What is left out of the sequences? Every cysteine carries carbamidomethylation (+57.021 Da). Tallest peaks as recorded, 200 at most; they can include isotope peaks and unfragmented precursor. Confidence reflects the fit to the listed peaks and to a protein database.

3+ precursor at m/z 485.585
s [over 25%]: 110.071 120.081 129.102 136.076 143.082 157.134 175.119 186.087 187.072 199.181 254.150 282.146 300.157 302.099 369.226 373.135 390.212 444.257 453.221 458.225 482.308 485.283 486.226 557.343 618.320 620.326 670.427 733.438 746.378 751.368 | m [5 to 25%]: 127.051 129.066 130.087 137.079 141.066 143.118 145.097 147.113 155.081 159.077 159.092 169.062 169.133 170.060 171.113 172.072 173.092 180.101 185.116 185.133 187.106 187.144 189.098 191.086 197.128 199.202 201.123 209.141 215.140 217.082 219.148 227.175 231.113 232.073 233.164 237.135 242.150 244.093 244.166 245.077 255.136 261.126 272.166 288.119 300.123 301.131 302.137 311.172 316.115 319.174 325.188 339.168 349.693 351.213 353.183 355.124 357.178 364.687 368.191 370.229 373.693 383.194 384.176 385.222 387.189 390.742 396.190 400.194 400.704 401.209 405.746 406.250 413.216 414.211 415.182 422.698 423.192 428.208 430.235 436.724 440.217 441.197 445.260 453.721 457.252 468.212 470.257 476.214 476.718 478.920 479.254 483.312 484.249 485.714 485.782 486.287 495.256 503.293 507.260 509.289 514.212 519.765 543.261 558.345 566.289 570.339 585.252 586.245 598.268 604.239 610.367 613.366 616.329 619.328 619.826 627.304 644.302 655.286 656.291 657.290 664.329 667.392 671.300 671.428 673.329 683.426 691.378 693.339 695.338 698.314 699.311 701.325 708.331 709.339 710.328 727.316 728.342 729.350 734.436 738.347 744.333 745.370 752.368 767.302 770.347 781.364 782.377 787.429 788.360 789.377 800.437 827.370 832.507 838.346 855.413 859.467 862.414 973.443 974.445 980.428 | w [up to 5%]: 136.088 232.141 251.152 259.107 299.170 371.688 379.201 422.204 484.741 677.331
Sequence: YHIETGSGQLPPR (90%)
Elemental formula: C64H99N19O20; Theoretical neutral mass: 1453.7314 Da; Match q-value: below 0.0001; From protein: Stalled ribosome sensor GCN1 (Gcn1, E9PVA8); Residues: 2538-2550; Precursor neutral mass: 1453.733 Da
Matched peaks: 175.12 (y1), 272.17 (y2), 369.23 (y3), 185.12 (y3++), 482.31 (y4), 610.37 (y5), 667.39 (y6), 301.13 (b2), 414.21 (b3), 543.26 (b4), 644.30 (b5), 701.33 (b6), 788.36 (b7), 423.19 (b8++), 973.44 (b9), 351.21 (y3-H2O), 770.35 (b7-H2O), 827.37 (b8-H2O), 673.33 (a6), 110.07 (immonium H), 136.08 (immonium Y), 137.08 (immonium Y isotope), 302.14 (b2 isotope), 370.23 (y3 isotope), 483.31 (y4 isotope), 974.45 (b9 isotope)

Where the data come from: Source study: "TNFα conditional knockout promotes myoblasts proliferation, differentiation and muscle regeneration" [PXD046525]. Source organism: Mus musculus. Experimental condition: material: primary myoblasts; genotype: floxed control (Tnf flox); time: 2 days differentiation; extract: nuclear protein fraction. The digesting enzyme was trypsin. The instrument in this experiment was Orbitrap Exploris 480; ions were fragmented by HCD.